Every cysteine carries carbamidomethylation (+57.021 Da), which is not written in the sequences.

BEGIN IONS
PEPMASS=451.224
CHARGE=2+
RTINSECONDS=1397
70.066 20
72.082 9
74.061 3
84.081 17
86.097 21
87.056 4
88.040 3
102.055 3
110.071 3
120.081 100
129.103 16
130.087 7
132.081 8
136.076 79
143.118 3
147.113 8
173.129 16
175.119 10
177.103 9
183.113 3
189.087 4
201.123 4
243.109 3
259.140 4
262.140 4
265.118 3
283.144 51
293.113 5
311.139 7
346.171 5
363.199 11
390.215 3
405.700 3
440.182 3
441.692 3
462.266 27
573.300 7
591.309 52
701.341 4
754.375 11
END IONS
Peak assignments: [(175.12, "y1+"), (363.20, "y3+"), (462.27, "y4+"), (591.31, "y5+"), (754.38, "y6+"), (311.14, "b2+"), (440.18, "b3+"), (259.14, "y2-NH3+"), (346.17, "y3-NH3+"), (573.30, "y5-H2O+"), (283.14, "a2+"), (189.09, "internal ST"), (265.12, "internal YE-CO"), (293.11, "internal YE"), (72.08, "Imm-V"), (74.06, "Imm-T"), (102.06, "Imm-E"), (120.08, "Imm-F"), (136.08, "Imm-Y")]
Interpretation: FYEVSTR - 98%
Modified residues: none; Share of listed intensity explained: 71%; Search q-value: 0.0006; Protein match: Multifunctional protein CAD (CAD, P27708); Protein positions: 1969-1975; Taxon: Homo sapiens; Cleavage: one end was not made by the enzyme; Stretches of unproven order: S5-T6

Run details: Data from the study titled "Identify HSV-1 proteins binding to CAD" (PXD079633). The origin of the sample is Homo sapiens. Experimental condition: strain: HEK293T; material: cell lysate; genotype: overexpression of Flag-tagged CAD; treatment: HSV-1 infection. The digestion used trypsin. Acquired on Q Exactive with HCD.